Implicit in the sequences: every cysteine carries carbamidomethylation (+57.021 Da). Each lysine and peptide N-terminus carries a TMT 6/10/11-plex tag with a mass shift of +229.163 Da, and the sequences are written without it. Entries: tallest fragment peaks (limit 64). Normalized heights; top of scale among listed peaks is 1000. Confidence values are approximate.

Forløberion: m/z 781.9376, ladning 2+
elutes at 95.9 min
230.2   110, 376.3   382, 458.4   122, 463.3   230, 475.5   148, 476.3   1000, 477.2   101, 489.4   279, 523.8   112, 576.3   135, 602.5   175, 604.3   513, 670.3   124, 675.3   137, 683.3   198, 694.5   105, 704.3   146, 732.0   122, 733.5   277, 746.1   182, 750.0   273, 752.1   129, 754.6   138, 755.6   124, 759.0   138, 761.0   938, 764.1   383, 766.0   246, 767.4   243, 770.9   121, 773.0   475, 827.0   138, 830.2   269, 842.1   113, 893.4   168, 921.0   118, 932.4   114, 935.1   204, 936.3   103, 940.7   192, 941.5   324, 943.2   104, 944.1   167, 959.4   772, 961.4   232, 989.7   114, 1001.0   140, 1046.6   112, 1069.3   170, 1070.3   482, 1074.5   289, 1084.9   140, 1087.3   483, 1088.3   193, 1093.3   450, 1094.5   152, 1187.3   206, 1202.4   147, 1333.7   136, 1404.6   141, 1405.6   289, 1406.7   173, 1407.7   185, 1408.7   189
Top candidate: MDQPEMILK [0.99]
Modified residues: only the fixed ones
Formula: C63[13C]8H121N13[15N]2O19S2
Monoisotopic mass: 1561.8614 Da
Precursor mass error: -0.5 ppm
Backbone bonds with an ion: 7 of 8
Precursor neutral mass: 1561.861 Da
Order taken from the database: P4-E5
Annotation: 376.3: y1+; 476.3: b2+; 477.2: b2+ M+1; 489.4: y2+; 576.3: a3+; 602.5: y3+; 604.3: b3+; 683.3: b4-H2O+; 733.5: y4+; 773.0: p-H2O++; 830.2: b5+; 959.4: y6+; 961.4: b6+; 1074.5: b7+; 1087.3: y7+; 1088.3: y7+ M+1; 1202.4: y8+

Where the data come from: Sample source (organism): Homo sapiens. The digestion used trypsin. Instrument = Orbitrap Fusion; fragmentation = CID. Fragment m/z values are accurate only to about 0.5.